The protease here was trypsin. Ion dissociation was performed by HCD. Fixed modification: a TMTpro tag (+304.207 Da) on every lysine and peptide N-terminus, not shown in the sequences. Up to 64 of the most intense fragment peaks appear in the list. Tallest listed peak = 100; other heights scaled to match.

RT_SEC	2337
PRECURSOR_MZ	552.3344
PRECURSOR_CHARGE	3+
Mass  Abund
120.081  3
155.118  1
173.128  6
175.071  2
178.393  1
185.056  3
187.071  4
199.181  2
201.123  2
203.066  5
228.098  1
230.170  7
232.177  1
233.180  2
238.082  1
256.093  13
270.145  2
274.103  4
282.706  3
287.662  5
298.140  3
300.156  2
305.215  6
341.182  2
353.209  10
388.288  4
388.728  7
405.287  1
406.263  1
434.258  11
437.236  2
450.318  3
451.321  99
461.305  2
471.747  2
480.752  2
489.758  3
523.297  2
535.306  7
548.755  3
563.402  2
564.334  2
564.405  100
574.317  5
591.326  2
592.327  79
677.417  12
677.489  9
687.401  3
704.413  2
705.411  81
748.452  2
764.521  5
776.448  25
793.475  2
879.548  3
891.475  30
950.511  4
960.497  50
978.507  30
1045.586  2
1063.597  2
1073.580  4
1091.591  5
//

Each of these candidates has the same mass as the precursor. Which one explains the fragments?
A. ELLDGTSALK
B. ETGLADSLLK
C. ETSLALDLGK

Chosen: B (ETGLADSLLK). Ion types: b and y; matched: 5 for A, 14 for B and 3 for C.

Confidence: 0.99
Matched peaks:
  173.128 int(SL-CO)
  175.071 int(DS-CO)
  185.056 int(DS-H2O)
  187.071 int(AD)
  201.123 int(SL)
  203.066 int(DS)
  256.093 int(ADS-H2O)
  274.103 int(ADS)
  282.706 y2++
  300.156 int(LAD)
  305.215 cleaved tag
  406.263 a1
  434.258 b1
  451.321 y1
  535.306 b2
  564.334 a3
  564.405 y2
  574.317 b3-H2O
  592.327 b3
  677.417 a4
  677.489 y3
  687.401 b4-H2O
  705.411 b4
  748.452 a5
  764.521 y4
  776.448 b5
  879.548 y5
  891.475 b6
  950.511 a7
  960.497 b7-H2O
  978.507 b7
  1063.597 a8
  1073.580 b8-H2O
  1091.591 b8